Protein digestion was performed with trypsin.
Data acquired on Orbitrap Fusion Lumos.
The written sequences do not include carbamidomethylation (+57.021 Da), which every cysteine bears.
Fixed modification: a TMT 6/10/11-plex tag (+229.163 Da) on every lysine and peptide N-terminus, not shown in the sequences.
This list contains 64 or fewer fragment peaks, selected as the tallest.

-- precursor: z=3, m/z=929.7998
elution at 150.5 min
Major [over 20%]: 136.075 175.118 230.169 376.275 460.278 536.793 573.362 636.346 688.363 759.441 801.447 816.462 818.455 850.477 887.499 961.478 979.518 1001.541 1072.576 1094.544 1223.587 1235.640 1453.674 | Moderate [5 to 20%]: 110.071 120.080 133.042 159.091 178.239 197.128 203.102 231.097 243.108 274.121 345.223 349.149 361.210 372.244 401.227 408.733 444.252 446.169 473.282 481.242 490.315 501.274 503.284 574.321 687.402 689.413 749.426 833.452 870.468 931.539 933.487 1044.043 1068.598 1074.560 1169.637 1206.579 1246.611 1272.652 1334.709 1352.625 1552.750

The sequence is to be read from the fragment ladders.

The precursor sits at m/z 929.7998 with charge 3+, so the neutral mass is 2786.378 Da.

Here is the y series, read from the C-terminus and starting from water plus a proton (19.018):
y1 175.118: +156.100 = R
y3 345.223: +170.105 = possibly A + V, or G + L/I (order not shown)
y4 473.282: +128.059 = Q
y5 636.346: +163.064 = Y
y6 749.426: +113.080 = L/I
y7 850.477: +101.051 = T
y8 979.518: +129.041 = E
y9 1094.544: +115.026 = D
y10 1223.587: +129.043 = E
y11 1352.625: +129.038 = E
y12 1453.674: +101.049 = T
y13 1552.750: +99.076 = V
The gap from the last y ion to the whole peptide (MH+) is 1234.63, which corresponds to an unread stretch

Take a proton (1.007) as the start and read the b series from the N-terminus:
b1 361.210: +360.203 = M with the terminal +229.16
b2 460.278: +99.068 = V
b3 573.362: +113.084 = L/I
b4 759.441: +186.079 = W
b5 816.462: +57.021 = G
b6 887.499: +71.037 = A
b7 1001.541: +114.042 = N
b8 1072.576: +71.035 = A
b9 1235.640: +163.064 = Y
b10 1334.709: +99.069 = V

These singly charged ions give only part of the sequence: MVLWGANAYVTEEDETLYQ[gap 170.105]R. Each L may be isoleucine.

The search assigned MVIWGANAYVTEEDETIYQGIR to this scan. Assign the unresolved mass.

GI accounts for the 170.105 gap (calc. 170.106).
Whole peptide: calculated 2786.379 Da, measured 2786.378.

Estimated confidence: 0.99
Labelled peaks:
- imm. Y, 136.075
- imm. W, 159.091
- y1, 175.118
- internal-TE-28, 203.102
- intact tag, 230.169
- internal-TE, 231.097
- internal-GAN, 243.108
- y3, 345.223
- internal-NAY, 349.149
- b1, 361.210
- b2, 460.278
- y4, 473.282
- b3, 573.362
- y5, 636.346
- y6, 749.426
- b4, 759.441
- b5, 816.462
- y7-17, 833.452
- y7, 850.477
- b6, 887.499
- y8, 979.518
- b7, 1001.541
- b8, 1072.576
- y9, 1094.544
- y10, 1223.587
- b9, 1235.640
- b10, 1334.709
- y11, 1352.625
- y12, 1453.674
- y13, 1552.750